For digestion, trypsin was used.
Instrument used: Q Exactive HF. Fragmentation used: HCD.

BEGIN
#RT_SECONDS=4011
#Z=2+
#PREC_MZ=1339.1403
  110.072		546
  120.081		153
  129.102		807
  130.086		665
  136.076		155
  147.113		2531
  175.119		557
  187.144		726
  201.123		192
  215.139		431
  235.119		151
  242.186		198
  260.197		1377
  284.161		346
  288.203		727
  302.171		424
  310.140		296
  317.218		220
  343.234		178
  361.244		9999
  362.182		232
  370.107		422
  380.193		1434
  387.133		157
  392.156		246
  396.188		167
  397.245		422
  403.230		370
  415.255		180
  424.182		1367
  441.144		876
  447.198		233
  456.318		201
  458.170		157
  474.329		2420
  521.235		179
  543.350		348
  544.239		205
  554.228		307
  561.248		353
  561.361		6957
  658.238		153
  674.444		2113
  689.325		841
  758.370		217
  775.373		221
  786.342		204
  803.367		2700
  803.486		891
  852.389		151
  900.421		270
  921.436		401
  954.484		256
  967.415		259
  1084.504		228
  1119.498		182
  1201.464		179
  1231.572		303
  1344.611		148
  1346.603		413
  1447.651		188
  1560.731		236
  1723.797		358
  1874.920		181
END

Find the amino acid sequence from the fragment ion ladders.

Converting the precursor at m/z 1339.1403 (2+) to neutral mass gives 2676.266 Da.

The y ladder begins at 19.018 (water plus a proton) and is read from the C-terminus:
y1 147.113: +128.095 = K
y2 260.197: +113.084 = L/I
y3 361.244: +101.047 = T
y4 474.329: +113.085 = L/I
y5 561.361: +87.032 = S
y6 674.444: +113.083 = L/I
y7 803.486: +129.042 = E
y8 954.484: +150.998 = C(+47.98)
y(n) 1874.920: +920.436 = a stretch that the mass alone does not identify
Beyond the last y ion, up to the whole peptide (MH+): 802.35 = a stretch that the mass alone does not identify

b series, read from the N-terminus, starting from a proton (1.007):
b(n) 380.193: +379.186 = a stretch that the mass alone does not identify
b(n) 689.325: +309.132 = a stretch that the mass alone does not identify
b(n) 803.367: +114.042 = N
b(n) 900.421: +97.054 = P
b(n) 1084.504: +184.083 = a gap that may be P + S (this step gives no order)
b(n) 1231.572: +147.068 = F
b(n) 1346.603: +115.031 = D
b(n) 1447.651: +101.048 = T
b(n) 1560.731: +113.080 = L/I
b(n) 1723.797: +163.066 = Y

That gives [379.186 Da][309.132 Da]NP[184.083 Da]FDTLYC(triox)ELSLTLK; these steps do not settle the rest. I and L are not distinguished.

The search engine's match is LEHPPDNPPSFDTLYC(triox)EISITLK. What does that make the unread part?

LEH weighs 379.186, for the gap of 379.186.
PPD weighs 309.132, for the gap of 309.132.
PS weighs 184.085, for the gap of 184.083.
Calculated mass 2676.263 Da; observed 2676.266 Da.

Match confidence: 90%
Peak labels:
Imm-H	110.07
Imm-F	120.08
y1-H2O	129.10
y1-NH3	130.09
Imm-Y	136.08
y1	147.11
internal-IS	201.12
a2	215.14
internal-HP	235.12
y2-H2O	242.19
y2	260.20
internal-SIT-H2O	284.16
internal-SIT	302.17
internal-PPD	310.14
y3-H2O	343.23
y3	361.24
b3-H2O	362.18
b3	380.19
internal-NPPS	396.19
internal-ISIT	415.26
internal-PPDN	424.18
internal-HPPD	447.20
y4-H2O	456.32
y4	474.33
internal-PPDNP	521.24
y5-H2O	543.35
internal-PPSFD	544.24
y5	561.36
y6	674.44
b6	689.33
a7	775.37
b7-NH3	786.34
b7	803.37
y7	803.49
b8	900.42
y8	954.48
b10	1084.50
b11	1231.57
b12	1346.60
b13	1447.65
b14	1560.73
b15	1723.80
y16	1874.92